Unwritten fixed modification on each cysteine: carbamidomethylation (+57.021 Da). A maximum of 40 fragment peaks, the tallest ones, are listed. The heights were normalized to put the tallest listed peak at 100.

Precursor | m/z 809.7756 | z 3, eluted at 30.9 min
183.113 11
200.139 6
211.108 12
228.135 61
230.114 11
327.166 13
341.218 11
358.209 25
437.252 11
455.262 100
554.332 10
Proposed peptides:
1. INLVNTFSHYITGALTQVPPGGK - tentative
Precursor neutral mass: 2426.305 Da
Assignments:
* 455.262 = y5+
* 228.135 = b2+
* 358.209 = y4+
* 211.108 = b2-NH3+
* 230.114 = internal-TQ
* 341.218 = b3+
* 554.332 = b5+
* 200.139 = a2+

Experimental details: The proteins underwent trypsin digestion. Instrument used: Q Exactive.